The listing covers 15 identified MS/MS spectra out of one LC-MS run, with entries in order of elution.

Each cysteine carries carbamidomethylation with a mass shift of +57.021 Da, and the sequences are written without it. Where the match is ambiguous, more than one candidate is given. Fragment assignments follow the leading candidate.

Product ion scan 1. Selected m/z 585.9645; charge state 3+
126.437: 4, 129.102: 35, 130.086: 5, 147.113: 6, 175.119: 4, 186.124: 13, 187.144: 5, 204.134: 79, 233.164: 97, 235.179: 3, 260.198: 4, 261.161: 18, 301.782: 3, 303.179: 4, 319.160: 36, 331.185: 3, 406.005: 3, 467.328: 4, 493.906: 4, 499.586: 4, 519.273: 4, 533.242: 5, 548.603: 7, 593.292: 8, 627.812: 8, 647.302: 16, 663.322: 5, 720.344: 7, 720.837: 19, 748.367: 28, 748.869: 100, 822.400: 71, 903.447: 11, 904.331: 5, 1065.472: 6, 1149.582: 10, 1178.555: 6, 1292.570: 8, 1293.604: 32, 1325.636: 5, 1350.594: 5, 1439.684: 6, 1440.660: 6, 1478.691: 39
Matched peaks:
129.102,y1-H2O
130.086,y1-NH3
147.113,y1
186.124,y2-H2O
204.134,y2
233.164,a2
261.161,b2
319.160,y3
519.273,y5
748.367,y15^2
903.447,y9
1478.691,y15-NH3
Peptide call: IFGGQGHRPSEASIDGK
Confidence: 0.90

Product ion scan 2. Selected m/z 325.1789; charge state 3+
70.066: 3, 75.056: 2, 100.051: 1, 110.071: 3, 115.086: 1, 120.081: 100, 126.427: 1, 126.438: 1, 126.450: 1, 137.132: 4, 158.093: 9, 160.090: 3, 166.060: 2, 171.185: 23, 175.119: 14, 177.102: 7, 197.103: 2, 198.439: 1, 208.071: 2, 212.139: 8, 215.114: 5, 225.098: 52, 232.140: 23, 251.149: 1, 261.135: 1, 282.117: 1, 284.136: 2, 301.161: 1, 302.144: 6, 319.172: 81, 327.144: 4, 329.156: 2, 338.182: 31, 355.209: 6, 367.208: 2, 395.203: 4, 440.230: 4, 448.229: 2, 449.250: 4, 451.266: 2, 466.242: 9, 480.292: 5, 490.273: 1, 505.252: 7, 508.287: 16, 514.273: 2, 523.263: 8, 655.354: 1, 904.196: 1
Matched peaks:
110.071,imm H
120.081,imm F
158.093,y1-NH3
160.090,y3^2
175.119,y1
197.103,a2
215.114,y2-NH3
225.098,b2
232.140,y2
251.149,HI internal
301.161,y3-H2O
302.144,y3-NH3
319.172,y3
338.182,b3
448.229,y4-H2O
451.266,b4
466.242,y4
480.292,a5
490.273,b5-H2O
505.252,y5-H2O
508.287,b5
523.263,y5
655.354,b6
Peptide call: SHIIGFSGR
Confidence: 0.99

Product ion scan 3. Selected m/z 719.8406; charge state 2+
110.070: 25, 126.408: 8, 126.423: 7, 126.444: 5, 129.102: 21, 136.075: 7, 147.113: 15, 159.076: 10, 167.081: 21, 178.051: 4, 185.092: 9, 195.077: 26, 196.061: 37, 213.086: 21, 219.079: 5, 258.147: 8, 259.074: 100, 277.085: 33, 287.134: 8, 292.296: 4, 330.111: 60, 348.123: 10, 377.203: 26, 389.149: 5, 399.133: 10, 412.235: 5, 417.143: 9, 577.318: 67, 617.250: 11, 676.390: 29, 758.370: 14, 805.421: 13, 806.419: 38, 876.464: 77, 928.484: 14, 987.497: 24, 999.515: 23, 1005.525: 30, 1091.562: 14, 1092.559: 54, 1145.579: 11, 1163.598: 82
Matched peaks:
129.102,y1-H2O
147.113,y1
159.076,AS internal
213.086,b2-CH4SO
219.079,M(ox)A internal
258.147,y2-H2O
259.074,b2-H2O
277.085,b2
287.134,ASQ internal
330.111,b3-H2O
348.123,b3
377.203,y3
417.143,b4-H2O
577.318,y5
676.390,y6
805.421,y7
876.464,y8
987.497,y9-NH3
1091.562,y10
1145.579,y11-NH3
Peptide call: EM(ox)ASQAEVSLTEK
Confidence: 0.99

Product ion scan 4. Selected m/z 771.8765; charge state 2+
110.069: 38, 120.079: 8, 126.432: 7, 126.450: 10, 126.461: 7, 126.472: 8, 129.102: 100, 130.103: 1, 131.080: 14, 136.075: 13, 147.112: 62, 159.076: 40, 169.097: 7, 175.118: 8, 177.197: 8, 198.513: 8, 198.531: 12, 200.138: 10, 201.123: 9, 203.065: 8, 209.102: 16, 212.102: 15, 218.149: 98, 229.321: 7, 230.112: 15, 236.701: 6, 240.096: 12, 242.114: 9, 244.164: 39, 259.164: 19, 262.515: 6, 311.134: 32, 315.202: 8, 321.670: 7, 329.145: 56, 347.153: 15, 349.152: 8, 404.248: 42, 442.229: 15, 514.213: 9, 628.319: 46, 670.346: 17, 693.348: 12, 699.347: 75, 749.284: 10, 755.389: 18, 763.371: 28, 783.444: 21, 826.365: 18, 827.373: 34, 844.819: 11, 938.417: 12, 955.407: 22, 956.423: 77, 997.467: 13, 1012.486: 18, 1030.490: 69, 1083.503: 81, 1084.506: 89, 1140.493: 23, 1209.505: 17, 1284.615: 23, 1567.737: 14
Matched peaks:
120.079,imm F
129.102,y1-H2O
131.080,a2
147.112,y1
159.076,b2
200.138,y2-H2O
201.123,y2-NH3
218.149,y2
242.114,b3-H2O
329.145,b4-H2O
347.153,b4
404.248,y4
442.229,b5-H2O
763.371,precursor-NH3^2
826.365,y7
955.407,y8
1083.503,y9
1084.506,y9+i
1209.505,b11-NH3
Peptide call: SATSIKECFDSVAK
Confidence: 0.99

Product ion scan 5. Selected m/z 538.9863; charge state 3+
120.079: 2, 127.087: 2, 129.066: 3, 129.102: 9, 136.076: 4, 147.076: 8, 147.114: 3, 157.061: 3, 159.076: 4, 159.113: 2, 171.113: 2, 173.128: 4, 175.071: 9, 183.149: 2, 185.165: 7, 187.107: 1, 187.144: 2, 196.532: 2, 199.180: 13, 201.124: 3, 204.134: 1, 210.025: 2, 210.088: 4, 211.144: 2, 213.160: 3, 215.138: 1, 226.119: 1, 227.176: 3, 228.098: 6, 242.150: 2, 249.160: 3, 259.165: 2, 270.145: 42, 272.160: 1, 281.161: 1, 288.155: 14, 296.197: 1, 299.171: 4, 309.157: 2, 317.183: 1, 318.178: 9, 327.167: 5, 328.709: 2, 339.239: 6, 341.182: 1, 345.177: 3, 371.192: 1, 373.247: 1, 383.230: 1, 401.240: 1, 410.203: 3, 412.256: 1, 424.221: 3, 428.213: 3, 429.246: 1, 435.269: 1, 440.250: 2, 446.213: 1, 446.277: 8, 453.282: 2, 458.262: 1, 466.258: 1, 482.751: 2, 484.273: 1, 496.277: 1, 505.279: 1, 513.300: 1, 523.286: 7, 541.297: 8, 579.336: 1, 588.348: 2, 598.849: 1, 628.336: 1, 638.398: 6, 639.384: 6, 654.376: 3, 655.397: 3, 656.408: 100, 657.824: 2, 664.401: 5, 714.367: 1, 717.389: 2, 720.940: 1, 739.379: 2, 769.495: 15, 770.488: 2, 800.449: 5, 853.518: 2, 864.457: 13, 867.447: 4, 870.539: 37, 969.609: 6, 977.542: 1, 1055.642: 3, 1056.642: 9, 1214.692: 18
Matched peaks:
129.102,y1-H2O
147.076,a2
147.114,y1
157.061,b2-H2O
159.076,GT internal
171.113,IG internal
173.128,SL-CO internal
175.071,b2
183.149,IP-CO internal
187.107,y2-NH3
187.144,TI-CO internal
199.180,LI-CO internal
201.124,SL internal
204.134,y2
211.144,IP internal
215.138,TI internal
227.176,LI internal
270.145,b3-H2O
272.160,IGT internal
288.155,b3
318.178,y3
328.709,y6^2
339.239,PIK internal
345.177,GTSV internal
373.247,a4
383.230,b4-H2O
401.240,b4
429.246,y4-NH3
440.250,b5-H2O
446.277,y4
453.282,PIKN internal
458.262,b5
541.297,b6-H2O
598.849,y12-H2O^2
628.336,b7-H2O
639.384,y6-NH3
655.397,y13-H2O^2
656.408,y6
664.401,y13^2
720.940,y14^2
769.495,y7
853.518,y8-NH3
870.539,y8
969.609,y9
1056.642,y10
1214.692,y12
Peptide call: SSLIGTSVTIPIKNGK
Confidence: 0.99

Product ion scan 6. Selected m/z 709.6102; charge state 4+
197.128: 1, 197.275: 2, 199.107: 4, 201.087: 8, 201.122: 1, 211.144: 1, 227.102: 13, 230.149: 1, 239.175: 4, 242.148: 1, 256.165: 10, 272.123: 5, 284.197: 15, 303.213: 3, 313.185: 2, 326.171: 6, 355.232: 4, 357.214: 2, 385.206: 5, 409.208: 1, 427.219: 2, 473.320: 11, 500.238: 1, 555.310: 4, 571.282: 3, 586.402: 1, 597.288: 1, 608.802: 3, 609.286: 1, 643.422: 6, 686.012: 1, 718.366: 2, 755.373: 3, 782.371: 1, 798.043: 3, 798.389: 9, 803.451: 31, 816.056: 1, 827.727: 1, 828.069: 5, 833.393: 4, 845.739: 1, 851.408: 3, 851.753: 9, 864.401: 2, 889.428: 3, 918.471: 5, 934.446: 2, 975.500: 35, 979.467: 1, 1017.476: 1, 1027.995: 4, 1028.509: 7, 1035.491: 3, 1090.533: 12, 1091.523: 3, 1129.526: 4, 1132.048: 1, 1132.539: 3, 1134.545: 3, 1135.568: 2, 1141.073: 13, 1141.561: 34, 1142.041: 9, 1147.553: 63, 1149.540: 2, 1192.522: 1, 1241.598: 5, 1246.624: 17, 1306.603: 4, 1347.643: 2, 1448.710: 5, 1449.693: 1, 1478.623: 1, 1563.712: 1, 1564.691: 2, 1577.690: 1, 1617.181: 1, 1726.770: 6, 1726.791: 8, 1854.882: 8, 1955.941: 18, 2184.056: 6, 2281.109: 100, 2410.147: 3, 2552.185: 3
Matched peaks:
199.107,EP-CO internal
201.087,AE internal
201.122,VT internal
227.102,EP internal
230.149,TK internal
256.165,IAA internal
272.123,AAE internal
284.197,b3
303.213,y2
326.171,PEV internal
355.232,b4
385.206,IAAE internal
427.219,PEVT internal
473.320,y4
555.310,b6
586.402,y5
643.422,y6
782.371,y15^2
803.451,y7
827.727,y23^3
851.408,y24^3
918.471,y8
975.500,y9
1027.995,y19^2
1090.533,y10
1129.526,y11-H2O
1132.048,y21-H2O^2
1132.539,y21-NH3^2
1141.073,y21^2
1147.553,y11
1246.624,y12
1347.643,y13
1448.710,y14
1726.791,y16
1854.882,y17
1955.941,y18
2184.056,y20
2281.109,y21
2410.147,y22
2552.185,y24
Peptide call: AVIAAEPEVTKYDTTVGDGDCGIGLKR
Confidence: 0.99

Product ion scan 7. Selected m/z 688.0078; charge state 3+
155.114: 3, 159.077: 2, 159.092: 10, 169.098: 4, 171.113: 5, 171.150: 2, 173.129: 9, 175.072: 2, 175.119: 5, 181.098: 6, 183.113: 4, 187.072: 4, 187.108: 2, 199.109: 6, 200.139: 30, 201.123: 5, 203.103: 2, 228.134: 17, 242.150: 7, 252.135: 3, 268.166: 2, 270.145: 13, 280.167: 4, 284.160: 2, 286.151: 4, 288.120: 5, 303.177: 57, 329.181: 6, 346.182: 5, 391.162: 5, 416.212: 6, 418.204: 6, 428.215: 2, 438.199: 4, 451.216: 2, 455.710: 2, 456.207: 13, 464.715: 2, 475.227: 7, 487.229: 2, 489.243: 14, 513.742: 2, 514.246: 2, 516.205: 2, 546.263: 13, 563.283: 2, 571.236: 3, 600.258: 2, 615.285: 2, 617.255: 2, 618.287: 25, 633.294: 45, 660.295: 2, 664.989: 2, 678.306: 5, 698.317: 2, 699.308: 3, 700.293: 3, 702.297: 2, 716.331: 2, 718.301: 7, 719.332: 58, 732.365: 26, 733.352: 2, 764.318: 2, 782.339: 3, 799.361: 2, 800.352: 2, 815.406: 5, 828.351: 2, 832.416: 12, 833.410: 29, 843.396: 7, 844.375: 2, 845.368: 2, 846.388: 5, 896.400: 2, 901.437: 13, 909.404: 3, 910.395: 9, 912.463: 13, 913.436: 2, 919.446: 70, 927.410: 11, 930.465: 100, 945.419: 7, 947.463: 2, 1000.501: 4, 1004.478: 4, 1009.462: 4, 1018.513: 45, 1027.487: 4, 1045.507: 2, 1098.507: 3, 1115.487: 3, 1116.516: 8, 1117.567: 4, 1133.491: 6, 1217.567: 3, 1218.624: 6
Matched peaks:
159.077,AD-CO internal
169.098,VS-H2O internal
173.129,TV-CO internal
175.119,y1
183.113,TV-H2O internal
187.072,AD internal
187.108,VS internal
200.139,a2
201.123,TV internal
203.103,TT internal
228.134,b2
286.151,y2-NH3
303.177,y2
329.181,b3
418.204,y3
451.216,y8-H2O^2
489.243,y4
618.287,y5
698.317,b7-H2O
702.297,y6-NH3
719.332,y6
832.416,y7
844.375,b8
901.437,y8-H2O
919.446,y8
927.410,b9-H2O
945.419,b9
1000.501,y9-H2O
1018.513,y9
1218.624,y11
Peptide call: NLTTDNGQTVVSLTEADQR
Confidence: 0.99

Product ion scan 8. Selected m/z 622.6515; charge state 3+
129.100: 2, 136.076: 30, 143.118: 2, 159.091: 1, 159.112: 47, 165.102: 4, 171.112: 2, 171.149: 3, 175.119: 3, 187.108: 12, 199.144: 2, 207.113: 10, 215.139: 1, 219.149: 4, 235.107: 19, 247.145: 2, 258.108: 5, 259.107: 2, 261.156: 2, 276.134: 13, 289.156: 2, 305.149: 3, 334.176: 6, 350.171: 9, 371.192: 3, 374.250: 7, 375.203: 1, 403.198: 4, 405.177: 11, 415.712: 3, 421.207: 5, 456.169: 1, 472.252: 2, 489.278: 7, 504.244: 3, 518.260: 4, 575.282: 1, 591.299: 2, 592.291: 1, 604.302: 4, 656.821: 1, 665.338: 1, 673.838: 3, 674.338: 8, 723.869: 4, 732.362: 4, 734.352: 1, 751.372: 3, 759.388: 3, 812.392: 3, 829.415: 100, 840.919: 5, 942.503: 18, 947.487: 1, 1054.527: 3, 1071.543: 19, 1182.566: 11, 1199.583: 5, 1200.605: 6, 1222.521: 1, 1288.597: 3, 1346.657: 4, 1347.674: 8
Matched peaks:
136.076,imm Y
143.118,AV-CO internal
159.112,a2
171.112,AV internal
175.119,y1
187.108,b2
207.113,YA-CO internal
219.149,VF-CO internal
235.107,YA internal
247.145,VF internal
258.108,QE internal
276.134,FQ internal
334.176,VYA internal
350.171,b3
371.192,QEL internal
374.250,y3
375.203,VFQ internal
403.198,b4-H2O
405.177,FQE internal
421.207,b4
456.169,PQDD internal
472.252,y4-NH3
489.278,y4
504.244,VFQE internal
518.260,FQEL internal
591.299,y10-H2O^2
604.302,y5
673.838,y11^2
732.362,y6
812.392,y7-NH3
829.415,y7
942.503,y8
1071.543,y9
1182.566,y10-NH3
1346.657,y11
Peptide call: SVYAVFQELPQDDKAR
Confidence: 0.99

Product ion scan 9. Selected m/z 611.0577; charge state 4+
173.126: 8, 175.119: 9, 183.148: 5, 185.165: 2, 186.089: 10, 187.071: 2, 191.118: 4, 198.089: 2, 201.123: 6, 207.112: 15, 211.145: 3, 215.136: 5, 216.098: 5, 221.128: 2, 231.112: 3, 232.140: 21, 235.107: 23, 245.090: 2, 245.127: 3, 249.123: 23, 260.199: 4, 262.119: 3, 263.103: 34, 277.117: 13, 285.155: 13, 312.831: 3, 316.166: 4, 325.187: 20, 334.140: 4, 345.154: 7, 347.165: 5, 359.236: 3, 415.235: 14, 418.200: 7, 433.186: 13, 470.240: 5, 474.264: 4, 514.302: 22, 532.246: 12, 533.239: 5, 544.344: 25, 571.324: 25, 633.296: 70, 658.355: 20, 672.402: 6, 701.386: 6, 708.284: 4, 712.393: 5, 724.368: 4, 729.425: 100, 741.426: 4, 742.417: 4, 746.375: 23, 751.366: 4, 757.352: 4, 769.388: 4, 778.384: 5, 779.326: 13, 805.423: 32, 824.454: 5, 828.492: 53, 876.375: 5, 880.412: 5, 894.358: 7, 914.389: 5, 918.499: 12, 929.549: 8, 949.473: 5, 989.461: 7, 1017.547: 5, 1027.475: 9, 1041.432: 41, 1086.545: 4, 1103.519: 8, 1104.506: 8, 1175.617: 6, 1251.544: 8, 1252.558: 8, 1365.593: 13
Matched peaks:
235.107,a2
245.090,b2-H2O
260.199,y2
263.103,b2
285.155,VGQ internal
325.187,PLN internal
334.140,b3
544.344,y5
672.402,y6
712.393,y7-NH3
729.425,y7
828.492,y8
894.358,b8-H2O
929.549,y9
1041.432,b9
1251.544,b11
1252.558,b11+i
1365.593,b12
Peptide call: FDASYDRGEPLNFTVGQGQVIK
Confidence: 0.99
Apparently also in the isolation window: VPFAVVGATNEITNADGR/3 at m/z 610.98, with y1 175.119, y2 232.140, y3 347.165, b4 415.235, b5 514.302, y5 532.246, y6 633.296, b8 741.426, y7 746.375, y9 989.461

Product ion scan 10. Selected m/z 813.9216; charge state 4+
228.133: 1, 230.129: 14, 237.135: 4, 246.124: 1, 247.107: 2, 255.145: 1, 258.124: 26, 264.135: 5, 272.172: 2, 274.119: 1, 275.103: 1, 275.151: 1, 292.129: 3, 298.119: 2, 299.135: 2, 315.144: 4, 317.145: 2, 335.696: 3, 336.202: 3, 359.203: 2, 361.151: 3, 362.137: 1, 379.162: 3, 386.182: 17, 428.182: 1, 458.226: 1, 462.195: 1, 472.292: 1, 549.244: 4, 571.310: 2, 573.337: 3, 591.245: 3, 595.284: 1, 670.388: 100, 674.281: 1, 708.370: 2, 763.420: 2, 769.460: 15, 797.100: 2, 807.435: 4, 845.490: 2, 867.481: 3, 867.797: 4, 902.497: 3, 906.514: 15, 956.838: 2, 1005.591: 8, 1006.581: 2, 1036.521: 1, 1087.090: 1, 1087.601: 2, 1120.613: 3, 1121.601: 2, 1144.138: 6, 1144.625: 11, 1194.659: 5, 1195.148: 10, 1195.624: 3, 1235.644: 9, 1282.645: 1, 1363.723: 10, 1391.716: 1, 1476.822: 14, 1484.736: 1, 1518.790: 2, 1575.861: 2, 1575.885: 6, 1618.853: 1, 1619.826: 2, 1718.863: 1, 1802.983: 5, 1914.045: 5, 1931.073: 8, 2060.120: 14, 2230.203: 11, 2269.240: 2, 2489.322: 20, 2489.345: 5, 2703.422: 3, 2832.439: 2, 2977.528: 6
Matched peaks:
228.133,y4-NH3^2
230.129,a2
237.135,VH internal
255.145,y2-NH3
258.124,b2
264.135,QY-CO internal
272.172,y2
292.129,QY internal
299.135,SQT-H2O internal
315.144,WQ internal
317.145,SQT internal
335.696,y6^2
336.202,VHV internal
359.203,y3
361.151,QYS-H2O internal
379.162,QYS internal
386.182,b3
458.226,KDDV internal
472.292,y4
549.244,b4
573.337,y5
670.388,y6
769.460,y7
906.514,y8
1005.591,y9
1087.090,y19^2
1087.601,y19^2+i
1120.613,y10
1144.138,y21^2
1194.659,y22^2
1235.644,y11
1363.723,y12
1476.822,y13
1575.885,y14
1802.983,y16
1914.045,y17-NH3
1931.073,y17
2060.120,y18
2230.203,y20
2269.240,y21-H2O
2489.345,y23
2977.528,y27-H2O
Peptide call: AWQYSQTTGGLEQNLVLKDDVHVPTLSPR
Confidence: 0.99

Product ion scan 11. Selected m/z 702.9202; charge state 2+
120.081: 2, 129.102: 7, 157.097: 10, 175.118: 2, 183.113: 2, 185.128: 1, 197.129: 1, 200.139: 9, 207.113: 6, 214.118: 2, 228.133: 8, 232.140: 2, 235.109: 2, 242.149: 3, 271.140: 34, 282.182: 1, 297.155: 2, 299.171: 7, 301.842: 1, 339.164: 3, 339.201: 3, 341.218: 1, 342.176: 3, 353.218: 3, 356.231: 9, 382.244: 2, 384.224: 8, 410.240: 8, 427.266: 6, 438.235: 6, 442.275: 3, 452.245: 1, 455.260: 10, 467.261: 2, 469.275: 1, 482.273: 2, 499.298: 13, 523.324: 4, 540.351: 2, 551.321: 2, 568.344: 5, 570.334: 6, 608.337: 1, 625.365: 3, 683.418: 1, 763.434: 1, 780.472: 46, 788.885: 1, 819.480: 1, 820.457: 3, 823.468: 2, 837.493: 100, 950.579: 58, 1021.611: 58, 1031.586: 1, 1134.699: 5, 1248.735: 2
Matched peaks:
129.102,a2
157.097,b2
175.118,y1
185.128,IA internal
200.139,NI-CO internal
214.118,VN internal
228.133,NI internal
232.140,y2
242.149,ALG internal
271.140,b3
282.182,PLA internal
299.171,NIA internal
339.201,ALGP internal
356.231,a4
384.224,b4
427.266,a5
438.235,b5-NH3
442.275,y4
455.260,b5
482.273,y5-NH3
499.298,y5
540.351,a6
551.321,b6-NH3
568.344,b6
570.334,y6
608.337,b7-NH3
625.365,b7
683.418,y7
780.472,y8
820.457,y9-NH3
837.493,y9
950.579,y10
1021.611,y11
1134.699,y12
1248.735,y13
Peptide call: GVNIALGPLAGPLGR
Confidence: 0.99

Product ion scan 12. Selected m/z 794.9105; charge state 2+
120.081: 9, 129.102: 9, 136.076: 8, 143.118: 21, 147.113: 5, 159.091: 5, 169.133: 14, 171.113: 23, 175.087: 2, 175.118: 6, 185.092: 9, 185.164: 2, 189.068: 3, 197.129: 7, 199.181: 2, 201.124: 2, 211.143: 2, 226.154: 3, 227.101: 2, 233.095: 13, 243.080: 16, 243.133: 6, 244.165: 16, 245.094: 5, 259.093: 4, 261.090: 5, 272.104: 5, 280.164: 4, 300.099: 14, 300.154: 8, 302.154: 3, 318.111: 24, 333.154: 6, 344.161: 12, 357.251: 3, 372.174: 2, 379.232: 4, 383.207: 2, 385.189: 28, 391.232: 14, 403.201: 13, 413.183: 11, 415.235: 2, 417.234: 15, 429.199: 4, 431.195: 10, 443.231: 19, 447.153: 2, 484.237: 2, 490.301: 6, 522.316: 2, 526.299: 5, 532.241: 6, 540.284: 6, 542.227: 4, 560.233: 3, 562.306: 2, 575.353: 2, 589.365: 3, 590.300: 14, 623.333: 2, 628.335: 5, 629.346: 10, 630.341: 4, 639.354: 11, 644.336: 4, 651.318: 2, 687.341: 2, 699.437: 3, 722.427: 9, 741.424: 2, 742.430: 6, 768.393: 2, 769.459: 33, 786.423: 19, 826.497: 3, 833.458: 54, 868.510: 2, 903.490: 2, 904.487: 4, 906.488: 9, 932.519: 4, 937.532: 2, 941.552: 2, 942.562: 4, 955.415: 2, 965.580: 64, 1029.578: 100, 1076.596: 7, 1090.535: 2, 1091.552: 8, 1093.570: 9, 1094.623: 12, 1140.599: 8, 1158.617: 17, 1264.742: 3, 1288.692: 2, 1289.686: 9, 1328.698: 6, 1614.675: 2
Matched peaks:
120.081,imm F
129.102,y1-H2O
147.113,y1
226.154,y2-H2O
233.095,a2
243.080,b2-H2O
244.165,y2
261.090,b2
300.099,b3-H2O
300.154,GLE internal
302.154,MGL internal
318.111,b3
344.161,VPM(ox) internal
391.232,y3
403.201,a4
413.183,b4-H2O
417.234,y7^2
431.195,b4
443.231,VPM(ox)V internal
490.301,y4
532.241,a5
540.284,PVPM(ox)V internal
542.227,b5-H2O
560.233,b5
589.365,y5
590.300,PM(ox)VVF internal
639.354,PVPM(ox)VV internal
769.459,y7-CH4SO
833.458,y7
932.519,y8
965.580,y9-CH4SO
1029.578,y9
1094.623,y10-CH4SO
1140.599,y10-H2O
1158.617,y10
Peptide call: EMGLEPVPM(ox)VVFPK
Confidence: 0.99

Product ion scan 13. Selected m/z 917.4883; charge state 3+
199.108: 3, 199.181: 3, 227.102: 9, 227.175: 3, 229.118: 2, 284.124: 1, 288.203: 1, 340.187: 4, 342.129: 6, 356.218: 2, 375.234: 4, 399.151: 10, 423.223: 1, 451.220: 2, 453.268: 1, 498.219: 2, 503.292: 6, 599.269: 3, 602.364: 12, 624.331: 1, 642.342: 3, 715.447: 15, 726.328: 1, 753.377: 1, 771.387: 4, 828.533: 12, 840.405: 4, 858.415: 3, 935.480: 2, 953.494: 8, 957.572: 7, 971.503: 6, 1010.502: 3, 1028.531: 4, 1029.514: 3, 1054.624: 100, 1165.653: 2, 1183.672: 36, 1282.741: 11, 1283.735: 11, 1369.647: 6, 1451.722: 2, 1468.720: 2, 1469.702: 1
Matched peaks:
199.108,PE-CO internal
199.181,a2
227.102,PE internal
227.175,b2
229.118,VE internal
284.124,GPE internal
288.203,y2
340.187,PEI internal
342.129,PED internal
356.218,b3
375.234,y3
399.151,GPED internal
453.268,PEII internal
503.292,y4
602.364,y5
624.331,b7-H2O
642.342,b7
715.447,y6
753.377,b8-H2O
771.387,b8
828.533,y7
840.405,b9-H2O
858.415,b9
953.494,b10-H2O
957.572,y8
971.503,b10
1010.502,b11-H2O
1028.531,b11
1054.624,y9
1165.653,y10-H2O
1183.672,y10
1282.741,y11
1283.735,y11+i
1369.647,b14
1468.720,b15
Peptide call: LLETGGAESLGPEDVVEPEIIVQSIR
Confidence: 0.99

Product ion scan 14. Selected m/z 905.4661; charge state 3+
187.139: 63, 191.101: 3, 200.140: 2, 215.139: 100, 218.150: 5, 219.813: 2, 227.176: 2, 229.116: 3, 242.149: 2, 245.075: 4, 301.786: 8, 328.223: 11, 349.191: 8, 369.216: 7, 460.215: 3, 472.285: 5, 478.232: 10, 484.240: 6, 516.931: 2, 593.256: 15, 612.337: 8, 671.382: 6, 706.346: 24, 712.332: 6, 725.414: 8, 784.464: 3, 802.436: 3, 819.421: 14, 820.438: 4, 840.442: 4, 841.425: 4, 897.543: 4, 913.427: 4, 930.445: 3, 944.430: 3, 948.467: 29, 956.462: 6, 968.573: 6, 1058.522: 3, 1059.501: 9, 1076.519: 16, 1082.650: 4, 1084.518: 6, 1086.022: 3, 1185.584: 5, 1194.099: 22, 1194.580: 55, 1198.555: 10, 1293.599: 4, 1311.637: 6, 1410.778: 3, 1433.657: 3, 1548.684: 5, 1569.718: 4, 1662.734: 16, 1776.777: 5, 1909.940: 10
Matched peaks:
200.140,y2-H2O
215.139,b2
218.150,y2
227.176,LI internal
229.116,ID internal
242.149,LQ internal
245.075,DE internal
328.223,b3
349.191,y3
460.215,y4-H2O
478.232,y4
484.240,PSLAD internal
593.256,y5
612.337,PSLADK internal
706.346,y6
819.421,y7
930.445,y8-H2O
948.467,y8
1058.522,y9-H2O
1059.501,y9-NH3
1076.519,y9
1185.584,y21-NH3^2
1194.099,y21^2
1662.734,y14
Peptide call: TLIPSLADKIDDENLQELLDEMAK
Confidence: 0.90

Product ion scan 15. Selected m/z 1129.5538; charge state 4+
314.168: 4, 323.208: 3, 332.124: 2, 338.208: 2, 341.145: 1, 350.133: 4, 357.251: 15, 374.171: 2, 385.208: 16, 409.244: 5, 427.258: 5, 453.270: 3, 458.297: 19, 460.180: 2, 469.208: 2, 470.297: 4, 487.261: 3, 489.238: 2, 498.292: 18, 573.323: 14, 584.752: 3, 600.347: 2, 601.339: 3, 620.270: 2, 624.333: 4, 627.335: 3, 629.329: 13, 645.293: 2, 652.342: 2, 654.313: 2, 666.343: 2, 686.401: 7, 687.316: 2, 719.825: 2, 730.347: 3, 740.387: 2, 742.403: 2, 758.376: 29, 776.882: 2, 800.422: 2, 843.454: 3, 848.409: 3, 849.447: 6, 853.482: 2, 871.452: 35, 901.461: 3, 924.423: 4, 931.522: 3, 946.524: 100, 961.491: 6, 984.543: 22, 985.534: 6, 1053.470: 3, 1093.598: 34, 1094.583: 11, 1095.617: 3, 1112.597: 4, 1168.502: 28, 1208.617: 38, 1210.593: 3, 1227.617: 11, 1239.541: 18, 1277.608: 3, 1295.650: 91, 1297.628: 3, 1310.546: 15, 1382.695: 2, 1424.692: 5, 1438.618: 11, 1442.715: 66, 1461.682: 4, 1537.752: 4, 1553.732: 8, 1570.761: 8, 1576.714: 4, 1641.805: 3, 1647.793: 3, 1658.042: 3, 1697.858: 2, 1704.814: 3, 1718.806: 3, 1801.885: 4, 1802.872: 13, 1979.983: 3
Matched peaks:
314.168,AEL internal
323.208,PPK internal
332.124,FSD-H2O internal
341.145,QDP internal
350.133,FSD internal
357.251,y3
374.171,LME internal
385.208,b4
409.244,PTPL internal
427.258,AELL internal
458.297,y4
470.297,a5
487.261,ELLM internal
498.292,b5
573.323,y5
601.339,a6
629.329,b6
666.343,PPKLDD internal
686.401,y6
758.376,b7
776.882,y13-H2O^2
848.409,y15-NH3^2
871.452,b8
946.524,y8
984.543,b9
1093.598,y9
1094.583,b10-H2O
1112.597,b10
1208.617,y10
1210.593,b11-NH3
1227.617,b11
1295.650,y11
1424.692,y12-H2O
1442.715,y12
1553.732,y13-NH3
1570.761,y13
1641.805,y14
Peptide call: AAELLMELLQDPTPLPPKLDDEEEDAAQFSDFPYIDTPIK
Confidence: 0.90

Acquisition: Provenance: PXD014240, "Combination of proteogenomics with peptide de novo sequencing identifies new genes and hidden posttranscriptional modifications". organism=Sordaria macrospora. Sample details: strain: R19027 (wild type); genotype: wild type; genome: PRJNA391581; material: mycelium; time: 7 days; medium: BMM liquid medium; method: trypsin digestion, pH 8. Proteolysis was carried out with trypsin.